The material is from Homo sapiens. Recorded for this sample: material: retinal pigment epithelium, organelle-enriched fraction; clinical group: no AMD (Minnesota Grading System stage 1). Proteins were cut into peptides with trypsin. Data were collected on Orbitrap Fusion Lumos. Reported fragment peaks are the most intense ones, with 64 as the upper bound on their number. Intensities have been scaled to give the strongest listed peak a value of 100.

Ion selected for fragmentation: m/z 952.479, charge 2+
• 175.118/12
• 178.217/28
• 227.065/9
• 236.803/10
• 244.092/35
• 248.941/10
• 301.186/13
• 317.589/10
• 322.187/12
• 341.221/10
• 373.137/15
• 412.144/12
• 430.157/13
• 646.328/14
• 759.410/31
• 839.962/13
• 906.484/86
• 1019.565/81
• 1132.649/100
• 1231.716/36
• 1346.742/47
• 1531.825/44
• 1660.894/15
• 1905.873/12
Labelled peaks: y1+ +R 175.118, y2+ +F 322.187, y5+ +D(-h2o)NI 646.328, y6+ +I 759.410, y7+ +F 906.484, y8+ +L 1019.565, y9+ +L 1132.649, y10+ +V 1231.716, y11+ +D 1346.742, y13+ +GQ 1531.825, b2+ +DQ 244.092, b3+ +E 373.137, b4+ +G 430.157, b2-NH3+ 227.065, b4-H2O+ 412.144
What it could be:
1. DQEGQDVLLFID(-h2o)NIFR - 0.85
Elemental formula: C86H130N22O27 | Matched intensity: 82% | Bond coverage: 12 of 15 | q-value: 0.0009 | Taxon: Homo sapiens | Neutral mass: 1902.943 Da | Residues whose order the peaks leave open: D1-Q2, D12-I14